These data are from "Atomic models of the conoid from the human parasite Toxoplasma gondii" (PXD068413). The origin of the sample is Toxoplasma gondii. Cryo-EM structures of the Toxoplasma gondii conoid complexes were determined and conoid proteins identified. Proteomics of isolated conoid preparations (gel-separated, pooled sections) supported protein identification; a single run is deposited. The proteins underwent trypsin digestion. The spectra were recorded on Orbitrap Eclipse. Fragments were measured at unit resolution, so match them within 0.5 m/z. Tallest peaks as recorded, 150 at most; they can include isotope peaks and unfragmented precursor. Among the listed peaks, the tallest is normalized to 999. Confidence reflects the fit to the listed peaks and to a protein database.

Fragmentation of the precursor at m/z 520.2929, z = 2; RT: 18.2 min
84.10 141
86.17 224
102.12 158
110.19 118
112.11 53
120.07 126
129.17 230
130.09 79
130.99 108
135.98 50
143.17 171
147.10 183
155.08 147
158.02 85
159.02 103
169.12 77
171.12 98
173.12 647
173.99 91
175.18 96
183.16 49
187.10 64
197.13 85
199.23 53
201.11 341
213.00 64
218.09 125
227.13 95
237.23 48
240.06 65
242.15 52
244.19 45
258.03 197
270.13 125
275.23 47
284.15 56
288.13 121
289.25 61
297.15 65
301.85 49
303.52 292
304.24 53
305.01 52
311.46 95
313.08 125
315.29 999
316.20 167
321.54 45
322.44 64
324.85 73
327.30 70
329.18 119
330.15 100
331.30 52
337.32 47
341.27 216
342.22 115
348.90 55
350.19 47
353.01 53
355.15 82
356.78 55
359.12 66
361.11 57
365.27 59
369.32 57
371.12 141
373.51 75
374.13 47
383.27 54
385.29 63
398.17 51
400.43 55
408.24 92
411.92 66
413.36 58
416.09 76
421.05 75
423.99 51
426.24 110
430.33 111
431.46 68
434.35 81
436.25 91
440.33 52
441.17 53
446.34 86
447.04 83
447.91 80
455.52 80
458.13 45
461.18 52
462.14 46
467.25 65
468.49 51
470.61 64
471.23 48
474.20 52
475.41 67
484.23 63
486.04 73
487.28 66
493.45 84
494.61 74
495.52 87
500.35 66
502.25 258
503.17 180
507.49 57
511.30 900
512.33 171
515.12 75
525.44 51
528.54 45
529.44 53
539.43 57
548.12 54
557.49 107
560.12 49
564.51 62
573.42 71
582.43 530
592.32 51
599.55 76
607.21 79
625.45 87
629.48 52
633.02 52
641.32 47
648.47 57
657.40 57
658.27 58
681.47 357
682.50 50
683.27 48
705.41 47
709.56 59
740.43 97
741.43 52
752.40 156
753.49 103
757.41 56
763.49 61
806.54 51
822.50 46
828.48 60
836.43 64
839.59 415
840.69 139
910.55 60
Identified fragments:
* 129.17 = y1-H2O
* 147.10 = y1
* 173.12 = a2
* 183.16 = b2-H2O
* 201.11 = b2
* 218.09 = y2
* 270.13 = b3-H2O
* 288.13 = b3
* 315.29 = y3
* 341.27 = b4-H2O or y7++
* 359.12 = b4
* 582.43 = y6
* 681.47 = y7
* 682.50 = y7 iso1
* 752.40 = y8
* 839.59 = y9
* 840.69 = y9 iso1
First choice: AESAVAPVPAK (confident)
Mods: none
Molecular formula: C46H78N12O15
Calculated monoisotopic mass: 1038.5710 Da
Explained intensity: 30%
Bonds covered: 7 of 10
Taxon: Toxoplasma gondii
Precursor neutral mass: 1038.571 Da